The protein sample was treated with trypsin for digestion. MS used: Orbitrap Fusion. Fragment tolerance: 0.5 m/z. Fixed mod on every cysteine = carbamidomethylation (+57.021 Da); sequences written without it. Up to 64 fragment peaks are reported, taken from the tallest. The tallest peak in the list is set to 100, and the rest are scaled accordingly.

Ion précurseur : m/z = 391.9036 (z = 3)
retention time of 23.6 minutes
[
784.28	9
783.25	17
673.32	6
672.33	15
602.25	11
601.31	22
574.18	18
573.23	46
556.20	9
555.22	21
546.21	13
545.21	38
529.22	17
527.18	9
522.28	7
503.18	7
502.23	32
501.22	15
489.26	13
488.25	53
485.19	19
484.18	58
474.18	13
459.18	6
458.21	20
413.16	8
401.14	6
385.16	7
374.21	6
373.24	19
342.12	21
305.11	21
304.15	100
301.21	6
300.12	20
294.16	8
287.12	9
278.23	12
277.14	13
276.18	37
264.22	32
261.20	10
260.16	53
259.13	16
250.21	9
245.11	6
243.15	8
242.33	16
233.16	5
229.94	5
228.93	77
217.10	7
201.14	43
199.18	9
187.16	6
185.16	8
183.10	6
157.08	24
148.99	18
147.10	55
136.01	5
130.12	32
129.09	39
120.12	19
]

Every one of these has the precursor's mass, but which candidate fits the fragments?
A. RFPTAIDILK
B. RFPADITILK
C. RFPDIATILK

RFPTAIDILK, candidate A. Matched ions (b and y): 17 for A, 11 for B and 11 for C.

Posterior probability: 0.99
Peak identities: y1 147.10, y2 260.16, y3 373.24, y3^2 187.16, y4 488.25, y5 601.31, y6 672.33, b2 304.15, b3^2 201.14, b4 502.23, b5 573.23, b8^2 458.21, b4-H2O 484.18, a2 276.18, a1 or y1-H2O 129.09, b5^2 or b2-NH3 287.12, imm. F 120.12, y3 iso1 374.21, y4 iso1 489.26, b4 iso1 503.18, b5 iso1 574.18, y5 iso1 602.25, y6 iso1 673.32